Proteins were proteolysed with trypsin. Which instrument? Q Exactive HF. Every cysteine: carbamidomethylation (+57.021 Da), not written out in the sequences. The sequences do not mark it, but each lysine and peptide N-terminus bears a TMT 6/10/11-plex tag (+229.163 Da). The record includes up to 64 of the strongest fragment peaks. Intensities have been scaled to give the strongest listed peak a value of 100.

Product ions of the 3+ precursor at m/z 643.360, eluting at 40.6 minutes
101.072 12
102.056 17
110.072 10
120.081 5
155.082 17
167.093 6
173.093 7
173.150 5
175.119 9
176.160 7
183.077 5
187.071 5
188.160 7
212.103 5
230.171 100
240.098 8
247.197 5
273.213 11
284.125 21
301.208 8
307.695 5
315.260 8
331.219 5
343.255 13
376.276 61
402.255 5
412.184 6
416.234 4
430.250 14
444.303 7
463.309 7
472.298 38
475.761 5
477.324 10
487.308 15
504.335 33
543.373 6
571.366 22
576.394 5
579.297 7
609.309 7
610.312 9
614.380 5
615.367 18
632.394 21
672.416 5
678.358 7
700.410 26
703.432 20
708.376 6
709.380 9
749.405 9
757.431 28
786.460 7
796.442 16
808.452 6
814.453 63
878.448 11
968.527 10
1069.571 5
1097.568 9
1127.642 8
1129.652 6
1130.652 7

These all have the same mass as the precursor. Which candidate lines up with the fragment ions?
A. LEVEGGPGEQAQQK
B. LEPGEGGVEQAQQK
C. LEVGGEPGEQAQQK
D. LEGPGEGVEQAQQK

Candidate A. Matched b and y fragment ions: 12 for A, 8 for B, 10 for C and 8 for D.

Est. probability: 99%
Ions assigned: Q immonium at 101.072; E immonium at 102.056; internal GP at 155.082; internal EG at 187.071; internal GGP at 212.103; tag ion at 230.171; internal PGE at 284.125; a1 at 315.260; b1 at 343.255; y1 at 376.276; internal PGEQ at 412.184; a2 at 444.303; b2 at 472.298; y2-NH3 at 487.308; y2 at 504.335; a3 at 543.373; b3 at 571.366; y3-H2O at 614.380; y3-NH3 at 615.367; y3 at 632.394; a4 at 672.416; b4 at 700.410; y4 at 703.432; b5 at 757.431; a6 at 786.460; b6-H2O at 796.442; b6 at 814.453; b8 at 968.527; a9 at 1069.571; b9 at 1097.568